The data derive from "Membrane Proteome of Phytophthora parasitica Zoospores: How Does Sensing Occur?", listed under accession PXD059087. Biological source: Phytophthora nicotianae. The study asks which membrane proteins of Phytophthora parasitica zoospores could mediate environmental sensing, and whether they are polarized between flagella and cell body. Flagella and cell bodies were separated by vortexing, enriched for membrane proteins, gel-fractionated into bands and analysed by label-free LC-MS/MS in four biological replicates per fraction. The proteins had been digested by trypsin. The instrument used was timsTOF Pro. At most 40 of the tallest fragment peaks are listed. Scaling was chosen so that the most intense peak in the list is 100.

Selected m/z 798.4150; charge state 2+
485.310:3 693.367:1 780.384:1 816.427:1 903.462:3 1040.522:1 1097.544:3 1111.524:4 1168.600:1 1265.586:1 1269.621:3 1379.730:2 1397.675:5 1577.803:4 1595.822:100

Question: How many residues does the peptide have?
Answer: 16 residues in total.

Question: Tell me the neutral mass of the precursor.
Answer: It is 1594.815 Da, since (m/z − 1.00728) × 2 gives that value.

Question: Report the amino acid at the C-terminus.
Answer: Lysine, written K.

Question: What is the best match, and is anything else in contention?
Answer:
* VVQTAGHSAMEPGIAK (very strong)

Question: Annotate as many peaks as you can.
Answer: 485.310 = y5 | 816.427 = y8 | 903.462 = y9 | 1040.522 = y10 | 1097.544 = y11 | 1168.600 = y12 | 1269.621 = y13 | 1397.675 = y14 | 693.367 = b7 | 1111.524 = b11 | 1265.586 = b13 | 1595.822 = p